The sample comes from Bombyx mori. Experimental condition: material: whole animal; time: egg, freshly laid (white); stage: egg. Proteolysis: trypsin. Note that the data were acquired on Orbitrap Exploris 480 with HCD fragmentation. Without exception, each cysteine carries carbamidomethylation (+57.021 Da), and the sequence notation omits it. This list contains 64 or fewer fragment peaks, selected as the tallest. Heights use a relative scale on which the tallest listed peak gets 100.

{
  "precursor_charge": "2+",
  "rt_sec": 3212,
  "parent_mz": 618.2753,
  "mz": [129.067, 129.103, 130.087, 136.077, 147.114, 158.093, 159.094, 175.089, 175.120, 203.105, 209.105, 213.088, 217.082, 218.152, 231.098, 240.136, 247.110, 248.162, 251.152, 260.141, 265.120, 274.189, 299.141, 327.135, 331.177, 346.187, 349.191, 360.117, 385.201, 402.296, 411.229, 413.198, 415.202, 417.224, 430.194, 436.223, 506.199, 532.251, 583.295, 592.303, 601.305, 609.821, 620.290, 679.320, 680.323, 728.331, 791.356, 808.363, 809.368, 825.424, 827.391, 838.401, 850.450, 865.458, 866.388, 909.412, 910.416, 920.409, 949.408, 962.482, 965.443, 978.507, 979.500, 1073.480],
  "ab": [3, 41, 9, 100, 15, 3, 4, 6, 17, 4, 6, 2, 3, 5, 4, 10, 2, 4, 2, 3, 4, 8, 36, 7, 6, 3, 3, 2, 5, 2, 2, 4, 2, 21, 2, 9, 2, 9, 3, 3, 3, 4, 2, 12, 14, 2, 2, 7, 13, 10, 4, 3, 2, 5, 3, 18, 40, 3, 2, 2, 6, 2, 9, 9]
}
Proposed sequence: YYTEFDAGNR
Est. probability: 99%
Elemental formula: C55H74N14O19; Calculated mass: 1234.5255 Da; Mass error: +8.6 ppm; Explained intensity: 45%; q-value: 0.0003; Taxon: Bombyx mori
Fragment ions: internal AG = 129.067, imm(Y) = 136.077, y1-NH3 = 158.093, y1 = 175.120, internal TE-CO = 203.105, internal TE-H2O = 213.088, internal TE = 231.098, internal YT-H2O = 247.110, internal YT = 265.120, a2 = 299.141, b2 = 327.135, y3 = 346.187, y4 = 417.224, y5 = 532.251, y6 = 679.320, y7 = 808.363, y8 = 909.412